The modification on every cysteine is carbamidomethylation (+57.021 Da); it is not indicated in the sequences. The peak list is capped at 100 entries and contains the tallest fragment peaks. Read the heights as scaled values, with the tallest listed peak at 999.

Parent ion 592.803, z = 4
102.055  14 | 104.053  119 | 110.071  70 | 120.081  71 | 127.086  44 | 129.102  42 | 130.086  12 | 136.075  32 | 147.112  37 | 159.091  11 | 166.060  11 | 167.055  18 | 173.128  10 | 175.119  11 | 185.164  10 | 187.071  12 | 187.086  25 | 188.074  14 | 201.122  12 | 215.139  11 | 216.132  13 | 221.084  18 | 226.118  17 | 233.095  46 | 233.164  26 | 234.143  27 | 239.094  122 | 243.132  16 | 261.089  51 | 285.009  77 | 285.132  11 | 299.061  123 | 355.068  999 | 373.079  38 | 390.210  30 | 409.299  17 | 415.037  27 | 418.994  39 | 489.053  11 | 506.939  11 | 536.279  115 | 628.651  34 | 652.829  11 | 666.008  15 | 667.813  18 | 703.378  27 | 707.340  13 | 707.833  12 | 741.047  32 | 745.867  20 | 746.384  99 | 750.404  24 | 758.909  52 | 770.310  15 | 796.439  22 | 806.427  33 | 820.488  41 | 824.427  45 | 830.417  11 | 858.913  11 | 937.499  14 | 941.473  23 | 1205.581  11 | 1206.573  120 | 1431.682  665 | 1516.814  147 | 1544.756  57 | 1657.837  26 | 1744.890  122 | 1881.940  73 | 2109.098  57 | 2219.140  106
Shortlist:
  MELLHSLLPQGPDRW(+31.99)ESLSK, 0.80
Explained peaks:
m/z 147.112: y1
m/z 234.143: y2
m/z 1206.573: y10
m/z 667.813: y11 2+
m/z 1431.682: y12
m/z 1544.756: y13
m/z 1657.837: y14
m/z 1744.890: y15
m/z 1881.940: y16
m/z 941.473: y16 2+
m/z 703.378: y18 3+
m/z 746.384: y19 3+
m/z 261.089: b2
m/z 824.427: b7
m/z 129.102: y1-H2O
m/z 130.086: y1-NH3
m/z 216.132: y2-H2O
m/z 707.340: y12-H2O 2+
m/z 707.833: y12-NH3 2+
m/z 2219.140: y19-H2O
m/z 806.427: b7-H2O
m/z 233.095: a2
m/z 796.439: a7
m/z 173.128: int SL-CO
m/z 201.122: int SL
m/z 215.139: int EL-CO
m/z 226.118: int PQ
m/z 243.132: int EL
m/z 102.055: imm(E)
m/z 104.053: imm(M)
m/z 110.071: imm(H)
m/z 159.091: imm(W)

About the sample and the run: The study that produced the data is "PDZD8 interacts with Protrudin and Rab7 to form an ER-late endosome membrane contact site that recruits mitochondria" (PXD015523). The biological source of the sample is Homo sapiens. The study identifies interaction partners of the ER protein PDZD8 and of Protrudin (ZFYVE27) to characterise an ER–late endosome membrane contact site. Endogenous proteins were immunoprecipitated from crosslinked HCT116 cells with anti-PDZD8 or anti-Protrudin antibodies, or without antibody as control, in three biological replicates each, and analysed by label-free mass spectrometry. Sample details: strain: HCT116; material: cells; treatment: DSP crosslinking; extract: immunoprecipitation, on-bead tryptic digest. Digestion of the proteins employed trypsin. Instrument | Q Exactive Plus. Processing: isotope clusters collapsed and converted to charge 1; other peaks left as measured.